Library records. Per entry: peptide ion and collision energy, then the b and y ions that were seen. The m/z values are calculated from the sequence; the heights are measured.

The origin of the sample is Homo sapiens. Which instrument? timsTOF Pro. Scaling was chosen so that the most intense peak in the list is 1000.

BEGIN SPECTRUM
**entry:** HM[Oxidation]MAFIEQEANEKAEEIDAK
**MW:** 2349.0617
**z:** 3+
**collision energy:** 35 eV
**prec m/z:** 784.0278
#Mass	rel_int	label
218.15	925	y2
285.10	400	b2
333.18	567	y3
416.14	92	b3
438.69	717	b7^2
446.26	342	y4
452.24	692	y8^2
487.18	400	b4
516.76	83	y9^2
567.24	292	b9^2
573.79	358	y10^2
575.30	383	y5
602.76	275	b10^2
609.30	300	y11^2
634.25	1000	b5
673.83	650	y12^2
704.35	108	y6
737.85	800	y13^2
747.33	542	b6
775.38	983	y7
802.38	567	y14^2
823.87	642	b14^2
858.92	200	y15^2
876.37	533	b7
888.39	392	b15^2
903.48	592	y8
932.45	542	y16^2
967.97	575	y17^2
1004.43	242	b8
1032.52	483	y9
1033.49	492	y18^2
1066.97	433	b18^2
1102.49	500	b19^2
1133.48	217	b9
1146.56	242	y10
1204.51	475	b10
1217.60	592	y11
1318.56	208	b11
1346.64	325	y12
END SPECTRUM

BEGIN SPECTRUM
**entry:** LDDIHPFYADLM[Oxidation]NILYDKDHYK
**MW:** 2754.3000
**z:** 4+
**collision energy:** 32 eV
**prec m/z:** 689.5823
#Mass	rel_int	label
310.18	714	y2
344.15	714	b3
345.68	455	y5^2
447.24	831	y3
457.23	581	b4
484.73	679	y7^2
501.24	768	b8^2
536.76	741	b9^2
541.27	893	y8^2
562.26	473	y4
594.27	589	b10^2
594.29	634	b5
597.81	438	y9^2
650.81	759	b11^2
654.83	473	y10^2
690.36	1000	y5
691.34	750	b6
724.33	411	b12^2
728.35	518	y11^2
781.35	295	b13^2
784.89	295	y12^2
805.38	509	y6
838.41	357	b7
877.92	428	y14^2
959.46	420	y15^2
968.45	714	y7
1001.47	250	b8
1033.48	607	b17^2
1072.51	509	b9
1081.52	544	y17^2
1081.53	786	y8
1187.54	312	b10
1300.62	250	b11
1308.66	295	y10
END SPECTRUM

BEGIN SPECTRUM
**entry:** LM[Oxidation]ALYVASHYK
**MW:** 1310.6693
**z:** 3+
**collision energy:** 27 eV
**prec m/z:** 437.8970
#Mass	rel_int	label
261.13	912	b2
310.18	1000	y2
332.16	603	b3
445.25	368	b4
447.24	353	y3
526.28	397	y9^2
534.27	868	y4
605.30	824	y5
704.37	338	y6
END SPECTRUM

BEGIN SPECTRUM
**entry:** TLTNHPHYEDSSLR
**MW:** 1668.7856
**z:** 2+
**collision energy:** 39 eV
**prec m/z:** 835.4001
#Mass	rel_int	label
462.27	905	y4
567.29	1000	b5
577.29	556	y5
664.34	825	b6
706.34	730	y6
1006.46	920	y8
1103.51	492	y9
END SPECTRUM

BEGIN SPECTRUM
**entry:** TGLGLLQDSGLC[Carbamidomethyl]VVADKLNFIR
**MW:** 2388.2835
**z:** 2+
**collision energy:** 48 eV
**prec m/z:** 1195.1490
#Mass	rel_int	label
272.16	839	b3
329.18	952	b4
435.27	774	y3
442.27	1000	b5
549.31	726	y4
555.35	1000	b6
662.40	323	y5
683.41	758	b7
790.49	597	y6
798.44	774	b8
885.47	436	b9
942.49	161	b10
976.56	387	y8
1075.63	161	y9
1215.60	177	b12
1314.67	791	b13
1413.74	355	b14
1504.83	161	y13
END SPECTRUM

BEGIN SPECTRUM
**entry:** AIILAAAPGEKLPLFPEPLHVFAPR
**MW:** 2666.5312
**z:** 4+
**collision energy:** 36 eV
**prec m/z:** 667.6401
#Mass	rel_int	label
272.17	193	y2
298.21	620	b3
343.21	438	y3
363.71	668	y6^2
411.30	230	b4
420.25	59	y7^2
468.77	797	y8^2
482.33	438	b5
490.28	636	y4
518.31	428	b11^2
533.30	144	y9^2
553.37	118	b6
581.82	1000	y10^2
589.35	834	y5
655.36	337	y11^2
721.46	321	b8
726.40	898	y6
760.42	701	y13^2
778.48	160	b9
816.97	208	y14^2
839.49	257	y7
881.01	294	y15^2
936.54	556	y8
971.57	134	b19^2
1022.57	278	y18^2
1058.09	353	y19^2
1065.58	369	y9
1129.13	193	y21^2
1148.70	193	b12
1162.64	422	y10
1309.71	198	y11
1422.79	251	y12
1519.84	465	y13
END SPECTRUM

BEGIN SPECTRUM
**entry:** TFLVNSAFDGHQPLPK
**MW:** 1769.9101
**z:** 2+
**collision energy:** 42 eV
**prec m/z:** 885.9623
#Mass	rel_int	label
244.17	562	y2
249.12	868	b2
357.25	1000	y3
362.21	777	b3
454.30	529	y4
461.28	496	b4
575.32	554	b5
582.36	364	y5
662.35	347	b6
719.42	521	y6
733.39	331	b7
776.44	620	y7
880.46	380	b8
891.47	322	y8
995.48	174	b9
1038.54	339	y9
1109.57	446	y10
1196.61	446	y11
1310.65	248	y12
1317.62	182	b12
1522.80	562	y14
1527.76	264	b14
END SPECTRUM